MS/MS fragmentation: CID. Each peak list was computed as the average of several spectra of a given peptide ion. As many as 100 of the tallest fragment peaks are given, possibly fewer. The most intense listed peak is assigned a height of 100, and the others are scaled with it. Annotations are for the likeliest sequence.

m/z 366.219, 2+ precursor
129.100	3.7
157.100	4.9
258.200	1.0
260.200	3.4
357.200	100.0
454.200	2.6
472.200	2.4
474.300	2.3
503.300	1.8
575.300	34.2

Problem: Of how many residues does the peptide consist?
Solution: The peptide has 7 residues.

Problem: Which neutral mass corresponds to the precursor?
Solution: Computed: 730.423 Da. Method: (m/z − 1.00728) × 2.

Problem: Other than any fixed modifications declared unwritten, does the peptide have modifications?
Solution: No.

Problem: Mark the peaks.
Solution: {"260.200": "y2 +IK", "474.300": "y4 +VD", "157.100": "b2 +GV", "357.200": "b4 +TV", "129.100": "a2"}

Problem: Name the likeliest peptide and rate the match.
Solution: GVTVDIK (probable, 95%)

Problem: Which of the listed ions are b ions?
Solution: b2 and b4.

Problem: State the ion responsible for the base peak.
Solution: At m/z 357.200 the ion is b4, which denotes the first 4 residues (GVTV), charge 1+.

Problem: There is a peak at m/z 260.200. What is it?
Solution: The signal at m/z 260.200 corresponds to y2, namely the last 2 residues (IK), charge 1+.

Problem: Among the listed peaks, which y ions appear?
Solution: y2 and y4.